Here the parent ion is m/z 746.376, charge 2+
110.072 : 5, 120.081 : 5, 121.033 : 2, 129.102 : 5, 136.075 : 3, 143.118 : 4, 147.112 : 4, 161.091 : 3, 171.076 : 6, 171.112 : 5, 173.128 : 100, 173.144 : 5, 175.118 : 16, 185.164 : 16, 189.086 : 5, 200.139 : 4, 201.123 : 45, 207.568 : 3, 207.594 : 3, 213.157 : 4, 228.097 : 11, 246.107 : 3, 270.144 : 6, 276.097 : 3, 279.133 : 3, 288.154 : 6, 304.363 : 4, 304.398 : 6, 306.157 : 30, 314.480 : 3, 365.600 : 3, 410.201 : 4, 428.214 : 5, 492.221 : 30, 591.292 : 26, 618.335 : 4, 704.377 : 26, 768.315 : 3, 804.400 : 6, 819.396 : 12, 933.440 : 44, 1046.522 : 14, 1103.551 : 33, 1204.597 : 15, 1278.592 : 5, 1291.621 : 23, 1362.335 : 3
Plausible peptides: {"SLSTGLNDLVGEMR": 0.99}
Calculated monoisotopic mass: 1490.7399 Da
Share of listed intensity explained: 86%
Cleavages seen: 11 of 13
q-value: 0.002
From protein: Protein S-acyltransferase (PCOR1329_LOCUS7722, A0ABN9Q0S3)
Position in protein: 346-359
Stretches of unproven order: S1-L2, G11-E12
Assignments: int(GL-CO) at 143.118; int(ST-CO) at 161.091; int(ST-H2O) at 171.076; int(GL) at 171.112; a2 at 173.128; y1 at 175.118; int(LV-CO) at 185.164; int(ST) at 189.086; b2 at 201.123; int(LV) at 213.157; int(STG-H2O) at 228.097; int(STG) at 246.107; b3-H2O at 270.144; b3 at 288.154; y2 at 306.157; y7++ at 410.201; b5-H2O at 428.214; y4 at 492.221; y5 at 591.292; y6 at 704.377; y7 at 819.396; y8 at 933.440; y9 at 1046.522; y10 at 1103.551; y11 at 1204.597; y12 at 1291.621

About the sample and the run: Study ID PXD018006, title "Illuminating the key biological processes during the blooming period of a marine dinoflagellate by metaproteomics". Species of origin: Prorocentrum donghaiense. Sample details: material: cells (field phytoplankton); setting: coastal sea, dinoflagellate bloom area; extract: tryptic peptides, high-pH reversed-phase fraction. The peptides result from digestion with trypsin. Spectra were acquired by HCD fragmentation; the instrument was Q Exactive HF.